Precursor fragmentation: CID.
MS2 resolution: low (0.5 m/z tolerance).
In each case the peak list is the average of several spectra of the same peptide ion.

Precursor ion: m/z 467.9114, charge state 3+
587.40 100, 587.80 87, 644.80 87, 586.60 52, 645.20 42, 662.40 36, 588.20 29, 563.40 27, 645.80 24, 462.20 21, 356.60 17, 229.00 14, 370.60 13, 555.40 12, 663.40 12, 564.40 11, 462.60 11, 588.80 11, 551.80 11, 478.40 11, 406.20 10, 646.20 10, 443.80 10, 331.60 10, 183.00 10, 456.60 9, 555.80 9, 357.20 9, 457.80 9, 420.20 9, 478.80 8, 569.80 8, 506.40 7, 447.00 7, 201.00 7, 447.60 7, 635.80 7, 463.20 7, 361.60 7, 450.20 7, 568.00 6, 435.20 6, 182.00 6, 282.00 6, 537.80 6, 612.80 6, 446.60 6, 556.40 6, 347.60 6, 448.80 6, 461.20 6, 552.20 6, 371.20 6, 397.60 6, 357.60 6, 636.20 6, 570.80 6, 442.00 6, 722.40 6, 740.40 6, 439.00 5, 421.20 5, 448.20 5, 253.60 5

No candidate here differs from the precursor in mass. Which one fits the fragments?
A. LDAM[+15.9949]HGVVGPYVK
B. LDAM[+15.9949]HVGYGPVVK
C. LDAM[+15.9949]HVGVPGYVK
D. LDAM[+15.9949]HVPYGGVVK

Final answer: A, LDAM[+15.9949]HGVVGPYVK.

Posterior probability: 99%
Fragment assignments:
y4: 506.40
y5: 563.40
y6: 662.40
y6^2+: 331.60
y9^2+: 478.40
y10^2+: 551.80
y11^2+: 587.40
y12^2+: 644.80
b2: 229.00
b7: 740.40
b7^2+: 370.60
b8^2+: 420.20
p-H2O^3+: 462.20
y5 13C: 564.40
y6 13C: 663.40